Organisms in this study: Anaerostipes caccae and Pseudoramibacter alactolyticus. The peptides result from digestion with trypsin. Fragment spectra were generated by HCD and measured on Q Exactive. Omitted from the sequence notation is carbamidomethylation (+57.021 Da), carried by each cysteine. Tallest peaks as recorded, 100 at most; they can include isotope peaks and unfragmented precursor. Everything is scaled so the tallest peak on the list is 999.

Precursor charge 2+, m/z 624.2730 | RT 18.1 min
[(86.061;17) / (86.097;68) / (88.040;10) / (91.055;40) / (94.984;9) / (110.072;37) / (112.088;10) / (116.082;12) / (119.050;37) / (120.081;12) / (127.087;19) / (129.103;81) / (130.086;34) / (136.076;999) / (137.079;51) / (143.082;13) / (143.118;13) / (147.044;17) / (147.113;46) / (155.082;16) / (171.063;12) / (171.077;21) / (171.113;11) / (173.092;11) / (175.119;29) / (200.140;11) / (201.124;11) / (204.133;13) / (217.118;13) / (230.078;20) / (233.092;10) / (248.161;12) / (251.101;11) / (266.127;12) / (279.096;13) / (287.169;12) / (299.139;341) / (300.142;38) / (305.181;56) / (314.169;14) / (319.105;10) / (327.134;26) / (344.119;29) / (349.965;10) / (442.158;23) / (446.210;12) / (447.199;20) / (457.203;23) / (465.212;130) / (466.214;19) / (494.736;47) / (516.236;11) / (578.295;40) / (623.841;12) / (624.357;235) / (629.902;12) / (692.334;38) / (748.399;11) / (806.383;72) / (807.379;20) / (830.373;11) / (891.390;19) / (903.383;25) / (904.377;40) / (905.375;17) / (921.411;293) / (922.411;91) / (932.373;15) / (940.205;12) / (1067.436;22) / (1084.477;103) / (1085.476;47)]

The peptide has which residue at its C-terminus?
The residue is lysine (K).

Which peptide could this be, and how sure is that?
1. YYDNNLCGTK - 99%

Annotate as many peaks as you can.
- 147.113: y1
- 248.161: y2
- 305.181: y3
- 465.212: y4
- 578.295: y5
- 692.334: y6
- 806.383: y7
- 921.411: y8
- 1084.477: y9
- 327.134: b2
- 442.158: b3
- 129.103: y1-H2O
- 130.086: y1-NH3
- 287.169: y3-H2O
- 447.199: y4-H2O
- 904.377: y8-NH3
- 1067.436: y9-NH3
- 299.139: a2
- 230.078: internal DN
- 251.101: internal YD-CO
- 279.096: internal YD
- 319.105: internal CGT
- 344.119: internal DNN
- 457.203: internal DNNL
- 86.097: immonium L/I
- 88.040: immonium D
- 136.076: immonium Y
- 137.079: immonium Y M+1
- 300.142: a2 M+1
- 466.214: y4 M+1
- 807.379: y7 M+1
- 905.375: y8-NH3 M+1
- 922.411: y8 M+1
- 1085.476: y9 M+1

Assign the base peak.
At m/z 136.076: immonium Y, corresponding to the immonium ion of tyrosine.

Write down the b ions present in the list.
b2 and b3.

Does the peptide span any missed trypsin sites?
No, none.

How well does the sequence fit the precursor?
The m/z should be 624.2717 in theory, so the error is +2.1 ppm.